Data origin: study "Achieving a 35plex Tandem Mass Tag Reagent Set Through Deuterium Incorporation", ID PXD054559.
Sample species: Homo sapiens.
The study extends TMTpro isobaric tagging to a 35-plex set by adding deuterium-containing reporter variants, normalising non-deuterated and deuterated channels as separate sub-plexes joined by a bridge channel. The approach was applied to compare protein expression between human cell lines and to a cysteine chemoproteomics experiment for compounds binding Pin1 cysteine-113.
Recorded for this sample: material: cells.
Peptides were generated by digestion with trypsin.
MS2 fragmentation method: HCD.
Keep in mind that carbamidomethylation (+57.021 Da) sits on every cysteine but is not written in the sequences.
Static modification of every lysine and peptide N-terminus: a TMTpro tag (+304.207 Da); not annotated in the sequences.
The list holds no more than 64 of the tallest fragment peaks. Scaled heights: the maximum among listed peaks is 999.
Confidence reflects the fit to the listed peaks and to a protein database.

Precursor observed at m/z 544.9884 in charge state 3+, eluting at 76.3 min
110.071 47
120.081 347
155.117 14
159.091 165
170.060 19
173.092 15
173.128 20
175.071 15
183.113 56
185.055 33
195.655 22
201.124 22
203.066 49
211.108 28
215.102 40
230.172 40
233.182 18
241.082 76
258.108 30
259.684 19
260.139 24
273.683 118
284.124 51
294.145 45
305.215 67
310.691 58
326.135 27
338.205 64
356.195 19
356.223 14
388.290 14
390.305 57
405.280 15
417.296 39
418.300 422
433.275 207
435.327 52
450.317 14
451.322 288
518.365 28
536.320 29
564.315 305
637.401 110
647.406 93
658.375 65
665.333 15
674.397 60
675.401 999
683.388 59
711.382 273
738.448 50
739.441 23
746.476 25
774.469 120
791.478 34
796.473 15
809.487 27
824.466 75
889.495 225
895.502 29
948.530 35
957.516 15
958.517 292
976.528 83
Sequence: QMFLATWK (99%)
Theoretical neutral mass: 1631.9355 Da | Mass error: +4.8 ppm | Cleavages seen: 7 of 7 | Protein match: AP-1 complex subunit beta-1 (AP1B1, Q10567) | Position in protein: 844-851 | Protein's organism: Homo sapiens | Measured neutral mass: 1631.943 Da | Order not fixed by the main ion series: none
What each peak is:
451.322 y1
637.401 y2
738.448 y3
809.487 y4
433.275 b1
564.315 b2
711.382 b3
824.466 b4
895.502 b5
310.691 y2-NH3++
791.478 y4-H2O
405.280 a1
536.320 a2
683.388 a3
796.473 a4
120.081 F immonium
159.091 W immonium
305.215 cleaved tag